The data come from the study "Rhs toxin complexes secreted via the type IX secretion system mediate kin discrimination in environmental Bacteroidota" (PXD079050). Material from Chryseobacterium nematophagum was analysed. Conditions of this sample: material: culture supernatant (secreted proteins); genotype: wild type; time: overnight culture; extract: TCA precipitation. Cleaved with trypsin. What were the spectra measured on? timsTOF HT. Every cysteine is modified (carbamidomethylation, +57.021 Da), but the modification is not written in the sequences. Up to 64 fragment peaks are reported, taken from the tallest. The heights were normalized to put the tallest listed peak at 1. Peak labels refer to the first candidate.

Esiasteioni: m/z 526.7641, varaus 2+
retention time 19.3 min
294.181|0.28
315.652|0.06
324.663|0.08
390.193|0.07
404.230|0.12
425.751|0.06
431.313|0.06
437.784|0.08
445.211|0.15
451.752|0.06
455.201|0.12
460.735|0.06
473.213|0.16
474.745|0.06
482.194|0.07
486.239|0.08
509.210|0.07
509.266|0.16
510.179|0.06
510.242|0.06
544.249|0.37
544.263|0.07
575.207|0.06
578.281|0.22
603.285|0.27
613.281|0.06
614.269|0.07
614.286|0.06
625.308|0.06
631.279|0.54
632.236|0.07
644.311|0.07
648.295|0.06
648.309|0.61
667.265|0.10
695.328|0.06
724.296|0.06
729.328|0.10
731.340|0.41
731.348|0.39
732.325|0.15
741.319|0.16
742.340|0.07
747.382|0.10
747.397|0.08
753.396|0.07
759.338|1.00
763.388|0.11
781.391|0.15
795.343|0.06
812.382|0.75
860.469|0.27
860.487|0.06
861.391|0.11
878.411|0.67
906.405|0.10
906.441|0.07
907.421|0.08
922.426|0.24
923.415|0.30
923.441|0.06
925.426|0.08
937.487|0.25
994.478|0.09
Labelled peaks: y2 (294.181), y3-H2O (404.230), b4-H2O (455.201), y8-NH3 2+ (460.735), b4 (473.213), y4 (509.266), b5 (544.249), a6 (603.285), b6 (631.279), a7 (731.340), b7 (759.338), y7 (781.391), a8 (878.411), b8 (906.405), y8 (937.487)
Sequence: DRNSASQFK
Confidence: almost certain, 99%
Mods: none | Molecular formula: C43H69N15O16 | Monoisotopic mass: 1051.5047 Da | Error: +8.5 ppm | Matched intensity: 43%